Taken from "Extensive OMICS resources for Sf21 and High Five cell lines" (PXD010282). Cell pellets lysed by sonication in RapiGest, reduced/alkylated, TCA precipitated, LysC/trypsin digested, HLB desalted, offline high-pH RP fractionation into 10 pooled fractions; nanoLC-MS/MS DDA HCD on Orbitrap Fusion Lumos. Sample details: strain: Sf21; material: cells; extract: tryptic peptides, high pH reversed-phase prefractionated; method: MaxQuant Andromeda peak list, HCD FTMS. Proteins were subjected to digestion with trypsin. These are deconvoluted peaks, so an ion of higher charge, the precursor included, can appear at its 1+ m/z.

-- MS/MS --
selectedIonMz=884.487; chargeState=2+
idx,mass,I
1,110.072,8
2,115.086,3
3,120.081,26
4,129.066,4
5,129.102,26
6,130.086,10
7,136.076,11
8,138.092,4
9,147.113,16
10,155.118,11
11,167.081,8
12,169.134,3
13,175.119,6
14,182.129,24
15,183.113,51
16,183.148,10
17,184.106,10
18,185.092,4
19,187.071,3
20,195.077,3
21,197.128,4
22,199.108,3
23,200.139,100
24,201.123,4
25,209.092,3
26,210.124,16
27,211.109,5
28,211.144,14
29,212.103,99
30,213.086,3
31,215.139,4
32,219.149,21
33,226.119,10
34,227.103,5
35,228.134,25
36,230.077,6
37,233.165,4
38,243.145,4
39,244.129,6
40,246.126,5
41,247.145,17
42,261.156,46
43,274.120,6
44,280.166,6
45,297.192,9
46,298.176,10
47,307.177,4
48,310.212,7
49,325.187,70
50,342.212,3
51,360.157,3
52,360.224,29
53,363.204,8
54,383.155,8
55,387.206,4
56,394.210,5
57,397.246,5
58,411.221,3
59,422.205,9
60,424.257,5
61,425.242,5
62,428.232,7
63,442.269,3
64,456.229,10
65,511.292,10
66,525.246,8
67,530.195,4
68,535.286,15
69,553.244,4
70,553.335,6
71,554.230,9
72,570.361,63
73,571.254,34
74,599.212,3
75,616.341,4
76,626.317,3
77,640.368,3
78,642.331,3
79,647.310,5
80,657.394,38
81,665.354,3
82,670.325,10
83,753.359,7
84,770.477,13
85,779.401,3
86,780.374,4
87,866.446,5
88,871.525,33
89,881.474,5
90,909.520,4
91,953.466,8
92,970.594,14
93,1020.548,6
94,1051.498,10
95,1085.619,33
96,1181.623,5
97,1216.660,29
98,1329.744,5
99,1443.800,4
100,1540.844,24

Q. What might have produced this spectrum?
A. QVPNLMDVTLSPIVNK
Confidence: very strong, 99%

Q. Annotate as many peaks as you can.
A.
129.102 y1-H2O
130.086 y1-NH3
147.113 y1
167.081 SP-H2O internal
169.134 VP-CO internal
183.113 VT-H2O internal
183.148 PI-CO internal
184.106 PN-CO internal
185.092 SP internal
197.128 VP internal
200.139 a2
201.123 VT internal
210.124 b2-H2O
211.109 b2-NH3
211.144 PI internal
212.103 PN internal
215.139 TL internal
228.134 b2
243.145 y2-H2O
244.129 y2-NH3
261.156 y2
280.166 LSP-H2O internal
297.192 a3
298.176 LSP internal
307.177 b3-H2O
310.212 PIV internal
325.187 b3
342.212 y3-H2O
360.157 LMD internal
360.224 y3
397.246 SPIV internal
422.205 b4-NH3
424.257 VPNL internal
456.229 PNLM internal
535.286 b5-NH3
553.335 y5-NH3
570.361 y5
571.254 PNLMD internal
640.368 y6-NH3
657.394 y6
670.325 PNLMDV internal
770.477 y7
780.374 b7-H2O
871.525 y8
970.594 y9
1085.619 y10
1216.660 y11
1329.744 y12
1443.800 y13
1540.844 y14

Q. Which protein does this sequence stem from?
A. LOW QUALITY PROTEIN: protein ELYS (LOC118272375, A0A9R0F7Q0, Spodoptera frugiperda), residues 1667 to 1682; number of other genes with the same peptide: 1.

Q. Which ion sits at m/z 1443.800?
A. m/z 1443.800 is due to y13, that is, the last 13 residues (NLMDVTLSPIVNK), charge 1+.

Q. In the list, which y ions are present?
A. y1, y2, y3, y5, y6, y7, y8, y9, y10, y11, y12, y13 and y14.